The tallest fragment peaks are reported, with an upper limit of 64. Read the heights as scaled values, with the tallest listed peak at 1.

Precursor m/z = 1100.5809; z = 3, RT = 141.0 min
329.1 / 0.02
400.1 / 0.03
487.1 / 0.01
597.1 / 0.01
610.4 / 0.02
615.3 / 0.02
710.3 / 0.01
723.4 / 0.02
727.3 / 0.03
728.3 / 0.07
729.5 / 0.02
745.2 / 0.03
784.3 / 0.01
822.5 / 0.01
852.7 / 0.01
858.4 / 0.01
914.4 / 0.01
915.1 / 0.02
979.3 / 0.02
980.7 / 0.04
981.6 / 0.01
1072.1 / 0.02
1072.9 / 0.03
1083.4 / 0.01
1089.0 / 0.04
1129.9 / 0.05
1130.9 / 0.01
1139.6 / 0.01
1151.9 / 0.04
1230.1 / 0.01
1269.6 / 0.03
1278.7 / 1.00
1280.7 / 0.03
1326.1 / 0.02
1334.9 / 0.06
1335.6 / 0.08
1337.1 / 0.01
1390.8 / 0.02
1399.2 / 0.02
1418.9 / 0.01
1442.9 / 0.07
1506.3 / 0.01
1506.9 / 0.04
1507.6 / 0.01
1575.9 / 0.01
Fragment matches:
400.1: b4-NH3+
610.4: y3+
727.3: b7-H2O+
745.2: b7+
979.3: y13++
980.7: y7+
981.6: y7+ iso1
1072.1: y15++
1129.9: y16++
1334.9: y20++
1399.2: y21++
ID: QC(+57.02)GASQIPSIDSVELFK(+229.16)DDGTVISFK(+229.16) (99%)
PTMs: carbamidomethylation on C2, a TMT 6/10/11-plex tag on K17 and a TMT 6/10/11-plex tag on K26 | Calculated monoisotopic mass: 3298.7161 Da | Intensity explained: 16% | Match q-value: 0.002

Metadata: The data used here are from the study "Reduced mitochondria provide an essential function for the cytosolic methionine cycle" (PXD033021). organism=Paratrimastix pyriformis. Sample conditions: material: cells; tmt channels: differential centrifugation subcellular fractions (LOPIT). The protease used was trypsin. Fragmentation was carried out by CID, with Orbitrap Fusion as the instrument. Low-resolution MS/MS; allow 0.5 m/z on fragment masses.